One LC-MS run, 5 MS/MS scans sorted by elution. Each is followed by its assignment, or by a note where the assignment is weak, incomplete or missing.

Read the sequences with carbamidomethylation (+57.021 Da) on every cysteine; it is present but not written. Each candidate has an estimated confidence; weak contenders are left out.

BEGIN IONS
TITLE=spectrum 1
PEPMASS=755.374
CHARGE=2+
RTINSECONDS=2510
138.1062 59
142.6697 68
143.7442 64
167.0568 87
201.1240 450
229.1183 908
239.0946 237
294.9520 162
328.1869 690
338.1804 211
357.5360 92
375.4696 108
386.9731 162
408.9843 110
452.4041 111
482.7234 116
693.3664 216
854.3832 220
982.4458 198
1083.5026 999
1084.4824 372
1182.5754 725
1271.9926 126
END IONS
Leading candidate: DLVVTQCGN(deam)AIYR
Reliability: 65%
Close rivals: DLVVTQ(deam)CGNAIYR - 30%
Explained peaks (first sequence):
- a2, 201.1240
- b2, 229.1183
- b3, 328.1869
- y2, 338.1804
- y7, 854.3832
- y8, 982.4458
- y9, 1083.5026
- y10, 1182.5754

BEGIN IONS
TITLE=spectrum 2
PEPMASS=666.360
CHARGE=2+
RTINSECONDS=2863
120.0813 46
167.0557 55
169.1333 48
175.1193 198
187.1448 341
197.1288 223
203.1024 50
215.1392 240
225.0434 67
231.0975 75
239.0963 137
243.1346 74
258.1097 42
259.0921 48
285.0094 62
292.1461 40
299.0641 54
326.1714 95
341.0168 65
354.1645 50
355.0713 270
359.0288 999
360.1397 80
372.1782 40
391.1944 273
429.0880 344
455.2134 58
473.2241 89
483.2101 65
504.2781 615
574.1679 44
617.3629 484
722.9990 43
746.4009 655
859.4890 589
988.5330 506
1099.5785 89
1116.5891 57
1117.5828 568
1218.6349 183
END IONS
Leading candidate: LTQ(deam)ELEILTDR
Reliability: 99%
Explained peaks:
- y1, 175.1193
- a2, 187.1448
- b2-H2O, 197.1288
- internal TQ(deam)-CO, 203.1024
- b2, 215.1392
- internal TQ(deam), 231.0975
- internal EL, 243.1346
- internal Q(deam)E, 259.0921
- b3-H2O, 326.1714
- internal Q(deam)EL-H2O, 354.1645
- internal TQ(deam)E, 360.1397
- internal Q(deam)EL, 372.1782
- y3, 391.1944
- b4-H2O, 455.2134
- b4, 473.2241
- y4, 504.2781
- y5, 617.3629
- y6, 746.4009
- y7, 859.4890
- y8, 988.5330
- y9, 1117.5828

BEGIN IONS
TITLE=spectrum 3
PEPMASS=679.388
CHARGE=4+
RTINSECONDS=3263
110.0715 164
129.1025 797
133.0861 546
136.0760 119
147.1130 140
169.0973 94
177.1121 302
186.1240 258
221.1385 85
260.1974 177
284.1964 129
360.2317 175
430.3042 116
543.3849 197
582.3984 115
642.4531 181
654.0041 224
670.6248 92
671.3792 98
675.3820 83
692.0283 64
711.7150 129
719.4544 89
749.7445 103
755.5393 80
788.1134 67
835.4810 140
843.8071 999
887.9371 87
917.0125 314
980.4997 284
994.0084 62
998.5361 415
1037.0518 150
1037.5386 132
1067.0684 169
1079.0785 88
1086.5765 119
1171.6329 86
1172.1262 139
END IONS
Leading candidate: GKGLILHYYSEREGLQDIVIGIIK
Reliability: 99%
Explained peaks:
- H immonium, 110.0715
- y1-H2O, 129.1025
- Y immonium, 136.0760
- y1, 147.1130
- b2-NH3, 169.0973
- b2, 186.1240
- y2, 260.1974
- internal GLI, 284.1964
- b7(2+), 360.2317
- y4, 430.3042
- y5, 543.3849
- b6, 582.3984
- y6, 642.4531
- b17(3+), 654.0041
- y18(3+), 711.7150
- b7, 719.4544
- y7, 755.5393
- y15(2+), 835.4810
- y22(3+), 843.8071
- y16(2+), 917.0125
- b17(2+), 980.4997
- y17(2+), 998.5361
- b18(2+), 1037.0518
- y18(2+), 1067.0684
- b19(2+), 1086.5765
- b21(2+), 1171.6329
- b21(2+) 13C, 1172.1262

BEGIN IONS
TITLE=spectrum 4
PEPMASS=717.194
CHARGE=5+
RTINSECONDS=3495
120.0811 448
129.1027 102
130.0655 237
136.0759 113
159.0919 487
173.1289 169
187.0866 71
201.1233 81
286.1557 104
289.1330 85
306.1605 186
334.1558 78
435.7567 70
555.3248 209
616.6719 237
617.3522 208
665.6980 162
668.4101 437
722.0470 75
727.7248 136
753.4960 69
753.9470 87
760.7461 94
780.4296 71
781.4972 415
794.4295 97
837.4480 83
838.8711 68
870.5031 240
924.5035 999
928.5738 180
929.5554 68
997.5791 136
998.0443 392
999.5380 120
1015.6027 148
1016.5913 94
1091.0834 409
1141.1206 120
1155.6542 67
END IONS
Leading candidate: GRVIEILFSWTVWFPEDIKIRDAYQMLKK
Reliability: 90%
Explained peaks:
- F immonium, 120.0811
- y1-H2O, 129.1027
- Y immonium, 136.0759
- W immonium, 159.0919
- internal TV-CO, 173.1289
- internal TV, 201.1233
- internal VW, 286.1557
- internal WF-CO, 306.1605
- internal WF, 334.1558
- b5, 555.3248
- y15(3+), 616.6719
- y16(3+), 665.6980
- b6, 668.4101
- y17(3+), 727.7248
- a7, 753.4960
- y12(2+), 753.9470
- y18(3+), 760.7461
- b7, 781.4972
- b13(2+), 794.4295
- y15(2+), 924.5035
- b8, 928.5738
- b9-H2O, 997.5791
- y16(2+), 998.0443
- b9, 1015.6027
- y17(2+), 1091.0834

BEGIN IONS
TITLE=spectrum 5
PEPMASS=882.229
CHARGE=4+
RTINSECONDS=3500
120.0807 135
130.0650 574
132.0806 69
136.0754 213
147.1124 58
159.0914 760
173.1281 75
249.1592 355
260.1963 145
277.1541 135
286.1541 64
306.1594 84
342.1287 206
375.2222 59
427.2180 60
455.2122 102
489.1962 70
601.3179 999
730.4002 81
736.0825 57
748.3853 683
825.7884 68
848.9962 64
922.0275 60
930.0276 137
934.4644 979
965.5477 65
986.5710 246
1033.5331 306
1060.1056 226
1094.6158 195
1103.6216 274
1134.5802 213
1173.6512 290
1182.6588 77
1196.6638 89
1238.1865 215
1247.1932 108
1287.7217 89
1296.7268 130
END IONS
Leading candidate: YLGSWATGKVKGRVIEILFSWTVWFPEDIK
Reliability: 90%
Explained peaks:
- F immonium, 120.0807
- Y immonium, 136.0754
- y1, 147.1124
- W immonium, 159.0914
- a2, 249.1592
- y2, 260.1963
- b2, 277.1541
- internal VW, 286.1541
- internal PED, 342.1287
- y3, 375.2222
- internal PEDI, 455.2122
- internal FPED, 489.1962
- y5, 601.3179
- b20(3+), 736.0825
- y6, 748.3853
- b17(2+), 930.0276
- y7, 934.4644
- b18(2+), 986.5710
- y8, 1033.5331
- b19(2+), 1060.1056
- b20-H2O(2+), 1094.6158
- b20(2+), 1103.6216
- y9, 1134.5802
- b21(2+), 1196.6638
- b22-H2O(2+), 1238.1865
- b22(2+), 1247.1932
- b23-H2O(2+), 1287.7217
- b23(2+), 1296.7268

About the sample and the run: The sample under study is from Homo sapiens. Digestion of the proteins employed trypsin. Fragmented by HCD.